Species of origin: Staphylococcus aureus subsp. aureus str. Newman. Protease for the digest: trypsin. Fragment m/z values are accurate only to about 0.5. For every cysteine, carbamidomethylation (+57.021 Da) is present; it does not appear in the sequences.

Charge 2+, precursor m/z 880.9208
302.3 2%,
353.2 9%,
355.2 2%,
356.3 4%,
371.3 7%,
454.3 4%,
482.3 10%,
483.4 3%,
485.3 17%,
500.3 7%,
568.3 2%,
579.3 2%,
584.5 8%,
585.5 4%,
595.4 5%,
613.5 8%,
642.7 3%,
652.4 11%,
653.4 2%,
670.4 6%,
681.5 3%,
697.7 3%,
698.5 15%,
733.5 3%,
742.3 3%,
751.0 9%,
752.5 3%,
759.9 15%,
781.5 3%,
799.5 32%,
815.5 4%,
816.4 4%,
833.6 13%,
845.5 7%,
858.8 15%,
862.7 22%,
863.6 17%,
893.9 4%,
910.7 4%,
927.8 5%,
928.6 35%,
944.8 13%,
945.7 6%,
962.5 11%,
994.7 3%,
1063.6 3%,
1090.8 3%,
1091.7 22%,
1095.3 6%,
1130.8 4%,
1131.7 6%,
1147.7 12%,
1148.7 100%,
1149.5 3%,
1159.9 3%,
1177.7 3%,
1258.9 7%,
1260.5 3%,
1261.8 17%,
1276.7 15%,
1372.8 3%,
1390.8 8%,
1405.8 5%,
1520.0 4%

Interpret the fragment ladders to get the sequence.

In neutral form, the 2+ precursor at m/z 880.9208 has a mass of 1759.827 Da.

Start at 19.018 (water plus a proton) and follow the y series from the C-terminus:
y ion 356.3: +337.3 = a gap (residues unknown)
y ion 485.3: +129.0 = E
y ion 584.5: +99.2 = V
y ion 698.5: +114.0 = N
y ion 799.5: +101.0 = T
y ion 928.6: +129.1 = E
y ion 1091.7: +163.1 = Y
y ion 1148.7: +57.0 = G
y ion 1261.8: +113.1 = L/I
y ion 1390.8: +129.0 = E
Difference between MH+ and the last y ion: 370.0 = a gap (residues unknown)

Starting from a proton (1.007), the b series reads from the N-terminus:
b ion 371.3: +370.3 = a gap (residues unknown)
b ion 500.3: +129.0 = E
b ion 613.5: +113.2 = L/I
b ion 670.4: +56.9 = G
b ion 833.6: +163.2 = Y
b ion 962.5: +128.9 = E
b ion 1063.6: +101.1 = T
b ion 1177.7: +114.1 = N
b ion 1276.7: +99.0 = V
b ion 1405.8: +129.1 = E
From the last b ion to the whole peptide (MH+ - H2O): 337.0 = a gap (residues unknown)

From these steps alone: [gap 370.3]ELGYETNVE[gap 337.3]. I and L are not distinguished.

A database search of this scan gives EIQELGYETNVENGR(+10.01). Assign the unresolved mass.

- EIQ: calculated 370.185, observed 370.3
- NGR(+10.01): calculated 337.174, observed 337.3
Calculated mass 1759.825 Da; observed 1759.827 Da.

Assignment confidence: secure, 99%
What each peak is: {"1148.7": "y10", "928.6": "y8", "799.5": "y7", "1091.7": "y9", "485.3": "y4", "1261.8": "y11", "1276.7": "b11", "698.5": "y6", "759.9": "y13++", "833.6": "b7", "962.5": "b8", "652.4": "b6-H2O", "482.3": "b4-H2O", "353.2": "b3-H2O", "751.0": "y13-H2O++", "613.5": "b5", "584.5": "y5", "1390.8": "y12", "500.3": "b4", "371.3": "b3", "1258.9": "b11-H2O", "1131.7": "y10-NH3", "670.4": "b6", "595.4": "b5-H2O", "1405.8": "b12", "815.5": "b7-H2O", "356.3": "y3", "1130.8": "y10-H2O", "910.7": "y8-H2O", "781.5": "y7-H2O", "1149.5": "y10 isotope", "681.5": "y6-NH3", "1063.6": "b9", "1177.7": "b10", "1372.8": "y12-H2O"}